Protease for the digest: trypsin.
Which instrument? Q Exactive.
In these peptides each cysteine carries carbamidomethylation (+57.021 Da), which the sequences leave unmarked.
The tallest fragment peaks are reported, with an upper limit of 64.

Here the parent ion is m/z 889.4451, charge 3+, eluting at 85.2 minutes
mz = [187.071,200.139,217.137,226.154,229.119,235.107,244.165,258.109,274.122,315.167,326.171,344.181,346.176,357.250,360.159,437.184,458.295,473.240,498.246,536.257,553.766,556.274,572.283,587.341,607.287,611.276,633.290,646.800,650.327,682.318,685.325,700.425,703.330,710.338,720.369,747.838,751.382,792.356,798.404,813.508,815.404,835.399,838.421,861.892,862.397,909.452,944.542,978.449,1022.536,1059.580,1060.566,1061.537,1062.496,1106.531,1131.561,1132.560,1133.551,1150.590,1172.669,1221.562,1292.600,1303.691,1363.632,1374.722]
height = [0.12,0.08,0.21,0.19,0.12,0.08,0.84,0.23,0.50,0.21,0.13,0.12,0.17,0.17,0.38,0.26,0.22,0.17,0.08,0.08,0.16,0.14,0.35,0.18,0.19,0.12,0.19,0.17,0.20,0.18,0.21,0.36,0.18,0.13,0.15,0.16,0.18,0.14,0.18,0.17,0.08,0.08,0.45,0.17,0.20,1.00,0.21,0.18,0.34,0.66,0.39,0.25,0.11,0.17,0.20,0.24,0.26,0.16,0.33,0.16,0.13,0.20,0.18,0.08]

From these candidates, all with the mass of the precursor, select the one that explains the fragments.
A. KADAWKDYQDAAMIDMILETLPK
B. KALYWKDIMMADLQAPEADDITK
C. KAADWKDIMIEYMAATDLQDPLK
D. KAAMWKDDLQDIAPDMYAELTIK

The answer is A, KADAWKDYQDAAMIDMILETLPK.

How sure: 0.99
Fragment assignments: 244.165 -> y2; 1059.580 -> y9; 360.159 -> int(MID); 700.425 -> y6; 572.283 -> b5; 1172.669 -> y10; 1132.560 -> y19-NH3^2+; 258.109 -> int(ADA); 458.295 -> y4; 315.167 -> b3; 944.542 -> y8; 862.397 -> b15^2+ isotope; 1303.691 -> y11; 226.154 -> y2-H2O; 1363.632 -> b12; 682.318 -> b12^2+; 587.341 -> y5; 861.892 -> b15^2+; 813.508 -> y7; 473.240 -> int(IDMI); 357.250 -> y3; 1106.531 -> b9; 646.800 -> b11^2+; 553.766 -> b9^2+; 747.838 -> b13^2+; 1221.562 -> b10; 1292.600 -> b11; 326.171 -> int(LET-H2O); 187.071 -> int(AD); 344.181 -> int(LET); 229.119 -> int(ID); 611.276 -> b10^2+; 1374.722 -> y12; 815.404 -> b7; 200.139 -> b2
Apparently also in the isolation window: LCYVALDFEQEM(ox)QIASTSSSLEK, charge 3, m/z 889.09; its peaks: 274.122 -> b2; 437.184 -> b3; 536.257 -> b4; 607.287 -> b5; 751.382 -> y7; 835.399 -> b7; 838.421 -> y8; 909.452 -> y9; 1022.536 -> y10; 1150.590 -> y11